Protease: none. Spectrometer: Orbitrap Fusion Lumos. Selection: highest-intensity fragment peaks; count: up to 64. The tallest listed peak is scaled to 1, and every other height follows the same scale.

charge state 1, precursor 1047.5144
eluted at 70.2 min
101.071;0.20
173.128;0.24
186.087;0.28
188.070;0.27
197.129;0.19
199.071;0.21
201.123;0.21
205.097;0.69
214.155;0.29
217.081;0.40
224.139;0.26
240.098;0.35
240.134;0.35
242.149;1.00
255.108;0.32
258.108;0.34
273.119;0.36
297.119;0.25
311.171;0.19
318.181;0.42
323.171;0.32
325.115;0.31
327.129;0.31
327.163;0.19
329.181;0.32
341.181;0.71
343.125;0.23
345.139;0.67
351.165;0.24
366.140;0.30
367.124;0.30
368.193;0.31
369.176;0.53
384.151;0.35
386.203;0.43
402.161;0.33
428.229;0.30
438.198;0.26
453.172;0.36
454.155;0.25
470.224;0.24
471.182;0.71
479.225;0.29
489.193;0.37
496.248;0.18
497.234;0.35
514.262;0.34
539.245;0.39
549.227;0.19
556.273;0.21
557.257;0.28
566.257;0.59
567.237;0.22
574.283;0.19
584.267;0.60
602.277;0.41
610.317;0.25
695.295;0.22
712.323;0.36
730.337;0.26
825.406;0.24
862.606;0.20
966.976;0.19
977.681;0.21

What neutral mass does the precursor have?
1046.507 Da, where the mass equals 1 times (m/z − 1.00728).

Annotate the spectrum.
205.097 [y1] | 318.181 [y2] | 217.081 [b2] | 345.139 [b3] | 402.161 [b4] | 489.193 [b5] | 602.277 [b6] | 730.337 [b7] | 428.229 [y3-H2O] | 384.151 [b4-H2O] | 471.182 [b5-H2O] | 584.267 [b6-H2O] | 712.323 [b7-H2O] | 825.406 [b8-H2O] | 574.283 [a6] | 255.108 [internal QGS-H2O] | 273.119 [internal QGS] | 311.171 [internal SLQ-H2O] | 329.181 [internal SLQ] | 386.203 [internal QGSL] | 101.071 [imm Q]

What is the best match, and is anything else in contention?
  SEQGSLQLW [almost certain]

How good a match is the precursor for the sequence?
Calculated m/z 1047.5106 implies an error of +3.7 ppm.